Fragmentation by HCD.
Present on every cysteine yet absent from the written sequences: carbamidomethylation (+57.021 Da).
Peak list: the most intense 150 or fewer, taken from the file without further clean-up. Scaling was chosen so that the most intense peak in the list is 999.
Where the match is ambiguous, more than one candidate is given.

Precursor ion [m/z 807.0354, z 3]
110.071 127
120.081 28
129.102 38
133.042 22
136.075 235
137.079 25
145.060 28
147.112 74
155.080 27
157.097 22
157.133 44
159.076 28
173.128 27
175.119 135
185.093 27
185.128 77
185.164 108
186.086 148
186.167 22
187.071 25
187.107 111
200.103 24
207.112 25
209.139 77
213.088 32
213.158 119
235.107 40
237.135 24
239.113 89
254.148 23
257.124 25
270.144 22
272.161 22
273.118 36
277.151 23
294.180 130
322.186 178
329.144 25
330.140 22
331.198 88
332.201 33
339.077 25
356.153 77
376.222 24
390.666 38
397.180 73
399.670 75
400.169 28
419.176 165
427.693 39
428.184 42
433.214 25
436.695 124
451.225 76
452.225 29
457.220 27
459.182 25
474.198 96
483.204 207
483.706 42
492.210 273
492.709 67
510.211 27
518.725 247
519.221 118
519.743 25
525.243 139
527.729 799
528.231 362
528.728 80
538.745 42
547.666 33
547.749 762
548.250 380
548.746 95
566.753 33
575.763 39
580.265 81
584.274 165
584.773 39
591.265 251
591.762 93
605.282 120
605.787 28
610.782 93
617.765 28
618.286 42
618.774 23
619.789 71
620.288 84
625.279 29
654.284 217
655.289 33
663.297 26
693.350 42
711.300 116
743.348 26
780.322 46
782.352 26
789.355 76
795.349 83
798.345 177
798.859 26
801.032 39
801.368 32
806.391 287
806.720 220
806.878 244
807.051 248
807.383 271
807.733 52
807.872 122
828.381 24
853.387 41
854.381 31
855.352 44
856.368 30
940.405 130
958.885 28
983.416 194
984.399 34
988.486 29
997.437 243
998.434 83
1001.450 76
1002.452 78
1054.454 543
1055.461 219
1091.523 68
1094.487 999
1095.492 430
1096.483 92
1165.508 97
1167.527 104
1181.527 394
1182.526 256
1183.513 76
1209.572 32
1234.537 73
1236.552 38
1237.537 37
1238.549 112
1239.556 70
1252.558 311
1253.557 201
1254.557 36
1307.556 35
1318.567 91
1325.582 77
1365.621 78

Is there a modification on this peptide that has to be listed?
No, there is none to report.

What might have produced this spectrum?
HTSAGAEGSGQALASPGSCLEEFR (confidence 99%)

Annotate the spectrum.
Imm-H = 110.071; Imm-F = 120.081; Imm-C(cam) = 133.042; internal GS = 145.060; internal PG = 155.080; internal SP-CO = 157.097; internal AL-CO = 157.133; internal SA = 159.076; y1+ = 175.119; internal SP = 185.093; internal AL = 185.128; internal GQ = 186.086; internal EG = 187.071; internal QA = 200.103; b2+ = 239.113; internal LAS-H2O = 254.148; internal GQA = 257.124; internal LAS = 272.161; internal SGQ = 273.118; y2+ = 322.186; internal AGAE = 329.144; internal GSGQ = 330.140; b8++ = 356.153; b9-H2O++ = 390.666; b4+ = 397.180; b9++ = 399.670; b9++ iso1 = 400.169; b10-H2O++ = 419.176; b10++ = 428.184; y3-H2O+ = 433.214; y3+ = 451.225; y3+ iso1 = 452.225; b11-H2O++ = 483.204; b11-H2O++ iso1 = 483.706; b11++ = 492.210; b11++ iso1 = 492.709; b12-H2O++ = 518.725; b6+ = 525.243; b12++ = 527.729; b12++ iso1 = 528.231; b12++ iso2 = 528.728; y9-H2O++ = 538.745; y9++ = 547.749; y9++ iso1 = 548.250; b13-NH3++ = 575.763; y4+ = 580.265; b13++ = 584.274; b13++ iso1 = 584.773; y10++ = 591.265; y10++ iso1 = 591.762; b14-H2O++ = 610.782; y11-H2O++ = 617.765; b14++ = 619.789; b14++ iso1 = 620.288; b7+ = 654.284; b7+ iso1 = 655.289; b15++ = 663.297; y5+ = 693.350; b8+ = 711.300; b9-H2O+ = 780.322; b9+ = 798.345; p-H2O+++ = 801.032; p-H2O+++ iso1 = 801.368; y6+ = 853.387; b10+ = 855.352; y7+ = 940.405; b11+ = 983.416; y8+ = 997.437; y8+ iso1 = 998.434; b12+ = 1054.454; b12+ iso1 = 1055.461; y9+ = 1094.487; y9+ iso1 = 1095.492; b13+ = 1167.527; y10+ = 1181.527; y10+ iso1 = 1182.526; y11-H2O+ = 1234.537; b14+ = 1238.549; b14+ iso1 = 1239.556; y11+ = 1252.558; y11+ iso1 = 1253.557; y11+ iso2 = 1254.557; b15+ = 1325.582; y12+ = 1365.621

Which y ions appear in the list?
y1, y2, y3, y4, y5, y6, y7, y8, y9, y10, y11 and y12.

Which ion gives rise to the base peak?
The annotation at m/z 1094.487 is y9+, which stands for the last 9 residues (PGSCLEEFR), charge 1+.

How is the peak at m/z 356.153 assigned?
The m/z 356.153 peak is b8++, meaning the first 8 residues (HTSAGAEG), charge 2+.

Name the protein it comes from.
Collagen alpha-1(IV) chain (COL4A1, P02462), residues 1586 to 1609; the same sequence is also encoded elsewhere (other genes: 1).